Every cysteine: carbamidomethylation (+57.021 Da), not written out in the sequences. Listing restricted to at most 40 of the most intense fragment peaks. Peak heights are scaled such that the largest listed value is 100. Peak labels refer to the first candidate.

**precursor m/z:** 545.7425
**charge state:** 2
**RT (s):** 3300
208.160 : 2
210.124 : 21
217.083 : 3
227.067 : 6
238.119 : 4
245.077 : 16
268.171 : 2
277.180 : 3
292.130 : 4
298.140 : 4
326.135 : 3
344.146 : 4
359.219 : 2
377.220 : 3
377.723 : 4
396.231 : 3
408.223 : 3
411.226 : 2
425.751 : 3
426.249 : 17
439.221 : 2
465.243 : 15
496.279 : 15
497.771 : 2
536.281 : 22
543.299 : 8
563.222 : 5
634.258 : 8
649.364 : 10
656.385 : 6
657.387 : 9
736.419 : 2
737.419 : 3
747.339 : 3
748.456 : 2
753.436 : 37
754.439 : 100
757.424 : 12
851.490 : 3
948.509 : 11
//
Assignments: 208.160 [y2], 217.083 [a2], 227.067 [b2-H2O], 245.077 [b2], 277.180 [y3-H3PO4], 326.135 [b3-H2O], 344.146 [b3], 408.223 [y4-H3PO4], 439.221 [b4-H2O], 465.243 [y5-H3PO4], 536.281 [y6-H3PO4], 563.222 [y5], 634.258 [y6], 649.364 [y7-H3PO4], 747.339 [y7]
Peptide call: EDVLAGMS(+79.97)GK(+4.03)
Probability: 99%
Molecular formula: C41H68[2H]4N11O19PS
Monoisotopic mass: 1089.4715 Da
Precursor mass error: -1.0 ppm
Matched intensity: 28%
Cleavages seen: 5 of 9
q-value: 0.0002
Source protein: DNA topoisomerase 2-beta (TOP2B, Q02880)
Protein positions: 1205-1214
Taxon: Homo sapiens
Measured neutral mass: 1089.470 Da
Order not shown by the fragments: E1-D2, G6-S8, G9-K10

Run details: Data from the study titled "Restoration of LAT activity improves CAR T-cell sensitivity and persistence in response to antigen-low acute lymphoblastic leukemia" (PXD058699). The analysed material came from Homo sapiens. Enzyme used for proteolysis: trypsin. The peptide ions were fragmented by HCD; the mass spectrometer was Q Exactive HF-X.